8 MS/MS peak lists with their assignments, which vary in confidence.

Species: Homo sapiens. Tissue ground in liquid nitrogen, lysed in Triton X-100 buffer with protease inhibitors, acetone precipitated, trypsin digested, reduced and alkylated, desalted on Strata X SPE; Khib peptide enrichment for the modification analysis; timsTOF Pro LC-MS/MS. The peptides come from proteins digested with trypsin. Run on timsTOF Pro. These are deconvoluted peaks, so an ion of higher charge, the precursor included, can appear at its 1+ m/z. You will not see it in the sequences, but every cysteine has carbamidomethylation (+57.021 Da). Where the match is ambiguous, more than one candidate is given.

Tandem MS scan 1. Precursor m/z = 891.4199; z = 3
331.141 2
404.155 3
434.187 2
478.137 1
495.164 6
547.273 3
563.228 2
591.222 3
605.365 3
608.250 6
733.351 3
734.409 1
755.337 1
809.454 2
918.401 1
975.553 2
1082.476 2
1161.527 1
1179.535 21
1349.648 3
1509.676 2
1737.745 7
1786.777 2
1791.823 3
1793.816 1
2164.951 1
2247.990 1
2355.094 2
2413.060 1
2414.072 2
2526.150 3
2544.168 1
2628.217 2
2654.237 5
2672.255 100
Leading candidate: LVRPEVDVMCTAFHDNEETFLK, carrying a sodium ion in place of a proton (+21.982 Da) at an undetermined site, probability 35%
Measured neutral mass: 2671.238 Da
Marked peaks: precursor 2672.255; b21 2526.150; b20 M+1 2414.072; b7 809.454; b19-H2O 2247.990; b20 2413.060; b18 2164.951

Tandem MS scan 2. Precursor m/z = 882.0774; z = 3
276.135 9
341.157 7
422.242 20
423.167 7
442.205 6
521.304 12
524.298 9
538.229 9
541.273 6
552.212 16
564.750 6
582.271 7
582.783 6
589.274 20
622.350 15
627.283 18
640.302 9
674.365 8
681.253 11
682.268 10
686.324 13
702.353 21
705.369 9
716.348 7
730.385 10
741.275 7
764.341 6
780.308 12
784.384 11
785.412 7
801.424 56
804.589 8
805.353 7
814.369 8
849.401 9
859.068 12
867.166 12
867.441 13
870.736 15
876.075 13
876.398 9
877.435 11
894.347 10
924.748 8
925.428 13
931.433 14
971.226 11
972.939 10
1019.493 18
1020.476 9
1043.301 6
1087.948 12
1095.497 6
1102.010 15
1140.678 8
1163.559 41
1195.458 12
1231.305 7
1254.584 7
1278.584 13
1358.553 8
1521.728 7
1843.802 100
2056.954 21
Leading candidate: ANQQFLVYCEIDGSGN(-nh3)GWTVFQK, probability 35%
Measured neutral mass: 2643.210 Da
Marked peaks: y16 1843.802; b7 801.424; y11 1163.559; b6 702.353; y3 422.242; b5 589.274; y9 1019.493; int VYCE 552.212; y5 622.350; y19++ 1102.010; precursor-H2O+++ 876.075; y12 1278.584; y4 521.304; b7-NH3 784.384; int QF 276.135; precursor-NH3+++ 876.398; a6 674.365; int VYC 423.167; y11++ 582.271; b4 442.205

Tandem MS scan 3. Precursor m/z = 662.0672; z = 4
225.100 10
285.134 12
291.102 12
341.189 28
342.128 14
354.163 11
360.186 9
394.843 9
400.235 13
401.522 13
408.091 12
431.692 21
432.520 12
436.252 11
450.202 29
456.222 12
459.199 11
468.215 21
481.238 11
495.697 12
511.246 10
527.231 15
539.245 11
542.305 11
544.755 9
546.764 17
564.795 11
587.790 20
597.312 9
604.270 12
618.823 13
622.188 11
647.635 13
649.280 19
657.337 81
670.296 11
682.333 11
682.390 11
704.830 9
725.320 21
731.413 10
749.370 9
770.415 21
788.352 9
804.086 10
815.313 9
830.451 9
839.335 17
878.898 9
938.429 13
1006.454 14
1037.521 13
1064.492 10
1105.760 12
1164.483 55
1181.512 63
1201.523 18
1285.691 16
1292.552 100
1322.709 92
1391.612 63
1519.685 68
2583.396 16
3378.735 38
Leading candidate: RD(-h2o)DDGALHAACQVQPSATLDAAQPR, probability 15% / RDD(-h2o)DGALHAACQVQPSATLDAAQPR, probability 15% / RDDD(-h2o)GALHAACQVQPSATLDAAQPR, probability 10%
Measured neutral mass: 2644.240 Da
Marked peaks, assuming the first: b12 1292.552; y6 657.337; b14 1519.685; b13 1391.612; b11 1164.483; b8++ 431.692; b7 725.320; y7 770.415; b18++ 938.429; y12-H2O++ 618.823; y3 400.235; y5 542.305; int ACQV 459.199; b7-H2O++ 354.163; b17-H2O++ 878.898

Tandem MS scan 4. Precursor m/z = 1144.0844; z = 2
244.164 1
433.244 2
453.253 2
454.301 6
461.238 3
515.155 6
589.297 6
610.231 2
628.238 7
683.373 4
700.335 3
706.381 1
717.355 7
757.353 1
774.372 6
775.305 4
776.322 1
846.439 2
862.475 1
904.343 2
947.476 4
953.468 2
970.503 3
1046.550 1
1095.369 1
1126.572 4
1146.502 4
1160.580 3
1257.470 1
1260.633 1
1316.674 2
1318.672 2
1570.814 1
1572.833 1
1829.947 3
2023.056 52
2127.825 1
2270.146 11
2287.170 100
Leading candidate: YTPVQQGPVGVN(deam)VTYGGDPIPK, probability 90%
Modified residues: deamidation on N12 | Calculated monoisotopic mass: 2286.1532 Da | Precursor error: +0.5 ppm | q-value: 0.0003 | Measured neutral mass: 2286.154 Da
Marked peaks: precursor 2287.170; y20 2023.056; b6 717.355; b7 774.372; y4 454.301; b5 589.297; y7 683.373; y9 947.476; b11 1126.572; b9 970.503; b4 461.238; b6-NH3 700.335; b9-NH3 953.468; y8 846.439; a4 433.244; b7-NH3 757.353; y2 244.164; y10 1046.550; y16 1570.814; y12 1260.633

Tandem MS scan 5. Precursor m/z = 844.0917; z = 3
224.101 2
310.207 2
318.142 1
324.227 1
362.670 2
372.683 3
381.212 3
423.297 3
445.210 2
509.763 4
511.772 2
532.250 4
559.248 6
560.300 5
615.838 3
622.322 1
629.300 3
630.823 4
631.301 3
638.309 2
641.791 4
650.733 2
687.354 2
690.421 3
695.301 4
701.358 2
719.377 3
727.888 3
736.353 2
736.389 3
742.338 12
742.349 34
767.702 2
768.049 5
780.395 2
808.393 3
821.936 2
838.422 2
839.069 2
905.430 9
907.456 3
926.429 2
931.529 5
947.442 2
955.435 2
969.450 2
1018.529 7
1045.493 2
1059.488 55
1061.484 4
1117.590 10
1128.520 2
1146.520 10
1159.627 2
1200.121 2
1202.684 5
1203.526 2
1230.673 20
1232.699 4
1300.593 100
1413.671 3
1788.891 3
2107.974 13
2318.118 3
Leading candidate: IVPLP(ox)GPP(ox)GAEGLPGSP(ox)GFP(ox)GPQGDR, probability 70%
Measured neutral mass: 2529.253 Da
Marked peaks: y13 1300.593; y10 1059.488; y7 742.349; b13 1230.673; y22 2107.974; b12 1117.590; y11 1146.520; int PGSP(ox)GF 559.248; a13 1202.684; b10 931.529; y13-H2O++ 641.791; y6 629.300; y14 1413.671; y24 2318.118; int PLP(ox)G 381.212; b4 423.297; b19 1788.891; b7 690.421; y12 1203.526; y20++ 969.450; y22-H2O++ 1045.493; y7-H2O++ 362.670; b3 310.207; y8++ 445.210; precursor-NH3+++ 838.422; y11-H2O 1128.520

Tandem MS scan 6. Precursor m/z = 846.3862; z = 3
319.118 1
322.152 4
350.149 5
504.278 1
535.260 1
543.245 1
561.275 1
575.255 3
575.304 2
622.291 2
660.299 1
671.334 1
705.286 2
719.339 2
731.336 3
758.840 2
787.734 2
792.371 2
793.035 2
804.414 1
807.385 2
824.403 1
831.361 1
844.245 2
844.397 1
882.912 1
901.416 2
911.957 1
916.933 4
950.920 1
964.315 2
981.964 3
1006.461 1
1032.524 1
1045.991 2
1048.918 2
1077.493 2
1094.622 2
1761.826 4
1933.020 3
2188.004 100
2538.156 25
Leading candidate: YWPQ(deam)EAGEYAVHVLCNSEDIR, probability 70%
Measured neutral mass: 2536.137 Da
Marked peaks: y19 2188.004; b2 350.149; a2 322.152; y16++ 916.933; y15 1761.826; b5 705.286; y8 1006.461; y14-NH3++ 844.397; y11++ 671.334; b16-H2O++ 950.920

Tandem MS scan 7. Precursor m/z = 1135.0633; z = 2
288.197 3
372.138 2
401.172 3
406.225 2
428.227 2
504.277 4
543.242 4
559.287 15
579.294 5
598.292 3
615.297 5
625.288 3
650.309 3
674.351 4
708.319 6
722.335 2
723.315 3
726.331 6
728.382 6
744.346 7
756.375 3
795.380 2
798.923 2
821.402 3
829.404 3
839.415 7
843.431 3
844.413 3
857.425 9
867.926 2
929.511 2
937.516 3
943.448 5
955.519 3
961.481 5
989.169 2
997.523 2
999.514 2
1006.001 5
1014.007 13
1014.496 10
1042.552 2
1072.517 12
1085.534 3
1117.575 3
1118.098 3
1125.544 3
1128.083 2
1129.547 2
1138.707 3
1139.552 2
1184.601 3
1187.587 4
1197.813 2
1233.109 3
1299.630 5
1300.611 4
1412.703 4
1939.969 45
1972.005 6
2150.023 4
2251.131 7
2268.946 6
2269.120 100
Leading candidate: EISPDTTLLDLQNN(-nh3)DISELR, probability 30% / EISPDTTLLDLQN(-nh3)NDISELR, probability 10%
Measured neutral mass: 2268.112 Da
Marked peaks, assuming the first: precursor 2269.120; y17 1939.969; y18++ 1014.007; b8 857.425; b8-H2O 839.415; b7 744.346; b7-H2O 726.331; y17-H2O++ 961.481; y11 1299.630; y8 943.448; y4 504.277; y12 1412.703; y10 1184.601; b6-H2O 625.288; b10 1085.534; y7 829.404; y11++ 650.309

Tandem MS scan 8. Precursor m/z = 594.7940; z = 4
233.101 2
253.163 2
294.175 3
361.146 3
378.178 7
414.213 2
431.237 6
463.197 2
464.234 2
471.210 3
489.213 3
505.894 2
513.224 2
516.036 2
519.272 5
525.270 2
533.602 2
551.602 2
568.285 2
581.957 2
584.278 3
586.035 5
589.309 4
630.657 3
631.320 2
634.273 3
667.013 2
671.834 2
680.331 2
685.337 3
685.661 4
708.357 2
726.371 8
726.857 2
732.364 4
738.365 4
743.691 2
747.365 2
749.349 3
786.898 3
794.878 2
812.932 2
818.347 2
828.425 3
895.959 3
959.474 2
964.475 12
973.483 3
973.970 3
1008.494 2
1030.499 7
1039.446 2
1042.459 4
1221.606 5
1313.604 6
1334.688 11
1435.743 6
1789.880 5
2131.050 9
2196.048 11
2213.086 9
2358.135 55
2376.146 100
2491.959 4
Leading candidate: no peptide assigned
Measured neutral mass: 2375.147 Da